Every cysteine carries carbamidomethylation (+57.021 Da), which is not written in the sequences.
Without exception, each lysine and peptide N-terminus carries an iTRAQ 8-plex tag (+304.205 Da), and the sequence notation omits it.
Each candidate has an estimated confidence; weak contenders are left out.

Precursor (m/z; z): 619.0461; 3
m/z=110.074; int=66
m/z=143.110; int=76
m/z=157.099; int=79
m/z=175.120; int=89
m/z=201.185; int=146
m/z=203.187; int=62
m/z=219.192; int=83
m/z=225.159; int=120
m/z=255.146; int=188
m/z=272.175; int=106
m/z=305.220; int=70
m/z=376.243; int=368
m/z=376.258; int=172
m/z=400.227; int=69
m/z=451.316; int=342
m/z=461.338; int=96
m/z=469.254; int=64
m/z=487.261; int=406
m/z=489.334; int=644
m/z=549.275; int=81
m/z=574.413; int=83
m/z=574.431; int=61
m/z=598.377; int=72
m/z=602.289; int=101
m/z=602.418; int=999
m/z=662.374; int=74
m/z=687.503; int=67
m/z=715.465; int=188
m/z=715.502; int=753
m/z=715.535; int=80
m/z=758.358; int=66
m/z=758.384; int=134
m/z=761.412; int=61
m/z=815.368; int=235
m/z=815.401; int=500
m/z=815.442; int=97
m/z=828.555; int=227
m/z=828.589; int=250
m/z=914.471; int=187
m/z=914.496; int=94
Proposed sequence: ALLLLLVGGVDQSPR [high]
Modified residues: only the fixed ones
Chemical formula: C77[13C]7H147N22[15N]O23
Precursor mass error: -4.3 ppm
Intensity explained: 62%
Bond coverage: 11 of 14
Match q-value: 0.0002
From protein: DNA replication licensing factor MCM7 (MCM7, A0ABI7W5K8)
Location: 353-367
Species: Felis catus
Order not shown by the fragments: A1-L2, G9-V10, Q12-S13
Fragment assignments:
m/z=110.074; int=66; annotation=?
m/z=143.110; int=76; annotation=?
m/z=157.099; int=79; annotation=VG internal
m/z=175.120; int=89; annotation=y1
m/z=201.185; int=146; annotation=?
m/z=203.187; int=62; annotation=?
m/z=219.192; int=83; annotation=?
m/z=225.159; int=120; annotation=?
m/z=255.146; int=188; annotation=y2-NH3
m/z=272.175; int=106; annotation=y2
m/z=305.220; int=70; annotation=?
m/z=376.243; int=368; annotation=?
m/z=376.258; int=172; annotation=?
m/z=400.227; int=69; annotation=?
m/z=451.316; int=342; annotation=?
m/z=461.338; int=96; annotation=a2
m/z=469.254; int=64; annotation=y4-H2O
m/z=487.261; int=406; annotation=y4
m/z=489.334; int=644; annotation=b2
m/z=549.275; int=81; annotation=?
m/z=574.413; int=83; annotation=?
m/z=574.431; int=61; annotation=a3
m/z=598.377; int=72; annotation=?
m/z=602.289; int=101; annotation=y5
m/z=602.418; int=999; annotation=b3
m/z=662.374; int=74; annotation=?
m/z=687.503; int=67; annotation=a4
m/z=715.465; int=188; annotation=?
m/z=715.502; int=753; annotation=b4
m/z=715.535; int=80; annotation=?
m/z=758.358; int=66; annotation=?
m/z=758.384; int=134; annotation=y7
m/z=761.412; int=61; annotation=?
m/z=815.368; int=235; annotation=?
m/z=815.401; int=500; annotation=y8
m/z=815.442; int=97; annotation=?
m/z=828.555; int=227; annotation=?
m/z=828.589; int=250; annotation=b5
m/z=914.471; int=187; annotation=y9
m/z=914.496; int=94; annotation=?

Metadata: This sample is of Felis catus origin. Sample details: time: 7 days post-infection. Proteins were digested with trypsin. Instrument of acquisition: TripleTOF 5600.